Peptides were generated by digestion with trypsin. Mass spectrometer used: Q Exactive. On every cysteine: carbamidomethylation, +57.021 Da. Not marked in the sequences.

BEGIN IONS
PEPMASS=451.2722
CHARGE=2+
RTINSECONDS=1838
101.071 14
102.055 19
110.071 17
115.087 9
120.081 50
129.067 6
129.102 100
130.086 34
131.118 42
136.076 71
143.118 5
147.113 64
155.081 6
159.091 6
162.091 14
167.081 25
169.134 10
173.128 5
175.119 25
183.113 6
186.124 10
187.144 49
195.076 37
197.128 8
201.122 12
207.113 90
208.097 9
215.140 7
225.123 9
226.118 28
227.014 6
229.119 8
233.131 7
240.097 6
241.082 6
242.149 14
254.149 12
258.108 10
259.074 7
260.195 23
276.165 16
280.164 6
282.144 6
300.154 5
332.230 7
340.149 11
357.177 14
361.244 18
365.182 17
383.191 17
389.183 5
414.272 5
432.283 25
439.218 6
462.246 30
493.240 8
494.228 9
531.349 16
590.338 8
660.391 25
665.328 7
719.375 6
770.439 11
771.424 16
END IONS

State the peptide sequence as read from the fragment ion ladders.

The precursor at m/z 451.2722 with charge 2+ has a neutral mass of 900.530 Da.

y series, C-terminal end first, starting from the mass of water plus a proton (19.018):
y1 147.113: +128.095 = K
y2 260.195: +113.082 = L/I
y3 361.244: +101.049 = T
y4 432.283: +71.039 = A
y5 531.349: +99.066 = V
y6 660.391: +129.042 = E
Between the last y ion and the whole peptide (MH+): 241.15 = possibly L/I + Q

So far the sequence reads <gap 241.15>EVATLK, with masses in place of the unread parts. Leu and Ile weigh the same, so both are written L.

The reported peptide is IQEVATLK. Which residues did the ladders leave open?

241.15: IQ, 241.143 by calculation
Total: 900.528 Da calculated, 900.530 Da from the precursor.

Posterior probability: 0.99
Annotated peaks:
imm. Q 101.071
imm. E 102.055
y1-H2O+ 129.102
y1-NH3+ 130.086
y1+ 147.113
b2-NH3+ 225.123
b2+ 242.149
y2+ 260.195
internal EVA-H2O 282.144
internal EVA 300.154
internal QEV 357.177
y3+ 361.244
y4-H2O+ 414.272
y4+ 432.283
y5+ 531.349
y6+ 660.391
y7-H2O+ 770.439
y7-NH3+ 771.424